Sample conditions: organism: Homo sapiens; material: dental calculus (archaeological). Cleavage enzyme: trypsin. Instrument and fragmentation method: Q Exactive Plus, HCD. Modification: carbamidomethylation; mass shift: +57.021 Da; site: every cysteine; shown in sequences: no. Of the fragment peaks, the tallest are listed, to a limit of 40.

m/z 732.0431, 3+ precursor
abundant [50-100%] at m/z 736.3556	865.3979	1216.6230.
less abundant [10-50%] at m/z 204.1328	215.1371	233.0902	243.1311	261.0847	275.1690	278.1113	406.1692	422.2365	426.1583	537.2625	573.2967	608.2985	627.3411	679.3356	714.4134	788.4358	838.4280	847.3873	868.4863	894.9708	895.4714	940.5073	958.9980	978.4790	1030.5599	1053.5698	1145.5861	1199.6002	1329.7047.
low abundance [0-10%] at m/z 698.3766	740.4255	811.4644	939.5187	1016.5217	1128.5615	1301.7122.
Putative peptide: YNQLLRIEEALGDAAVYAGAG, fairly confident
PTMs: none
Formula: C97H152N26O32
Monoisotopic mass: 2193.1066 Da
Intensity explained: 25%
Bonds covered: 8 of 20
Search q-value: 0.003
Order not shown by the fragments: Y1-N2, L5-R6, I7-E8, E9-D13, V16-G21
Assignments: 608.2985 [y(7)], 537.2625 [y(6)], 278.1113 [b(2)], 679.3356 [y(8)], 406.1692 [b(3)], 788.4358 [b(6)], 895.4714 [y(18)++ 13C], 958.9980 [y(19)++], 894.9708 [y(18)++], 261.0847 [b(2)-NH3], 838.4280 [y(17)++], 1030.5599 [b(8)]